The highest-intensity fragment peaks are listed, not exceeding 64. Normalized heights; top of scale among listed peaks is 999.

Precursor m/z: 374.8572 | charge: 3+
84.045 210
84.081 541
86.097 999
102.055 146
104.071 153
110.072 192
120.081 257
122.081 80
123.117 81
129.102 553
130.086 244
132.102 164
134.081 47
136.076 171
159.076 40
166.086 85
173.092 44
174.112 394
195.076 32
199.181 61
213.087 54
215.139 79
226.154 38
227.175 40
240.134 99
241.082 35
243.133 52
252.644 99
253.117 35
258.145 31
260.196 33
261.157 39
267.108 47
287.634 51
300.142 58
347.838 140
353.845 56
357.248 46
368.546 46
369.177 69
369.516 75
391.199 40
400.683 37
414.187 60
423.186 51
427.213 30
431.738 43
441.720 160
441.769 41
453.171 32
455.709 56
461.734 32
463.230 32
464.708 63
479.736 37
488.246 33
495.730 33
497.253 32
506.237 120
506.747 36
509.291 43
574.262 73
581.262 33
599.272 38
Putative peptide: KEKYPSHSF (prob. 98%)
Chemical formula: C52H75N13O15
Intensity explained: 29%
Backbone bonds with an ion: 4 of 8
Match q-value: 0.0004
Organism: Homo sapiens
Measured neutral mass: 1121.550 Da
Residues the ladder does not order: K1-E2, K3-Y4, P5-H7
Peak assignments: 166.086 -> y1; 253.117 -> y2; 574.262 -> y5; 287.634 -> y5 2+; 258.145 -> b2; 240.134 -> b2-H2O; 427.213 -> b7-NH3 2+; 369.177 -> precursor-NH3 3+; 84.045 -> imm(E-H2O); 84.081 -> imm(K-NH3); 102.055 -> imm(E); 110.072 -> imm(H); 120.081 -> imm(F); 136.076 -> imm(Y)

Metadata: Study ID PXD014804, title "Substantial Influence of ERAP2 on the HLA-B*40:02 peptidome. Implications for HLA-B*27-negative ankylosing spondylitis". Material from Homo sapiens was analysed. Sample conditions: strain: HMy2.C1R transfected with HLA-B*40:02; material: B lymphoblastoid cells; extract: HLA class I-bound peptides (W6/32 immunoaffinity, acid elution). Protease treatment was omitted before the peptides were measured. Instrument = Q Exactive; fragmentation = HCD.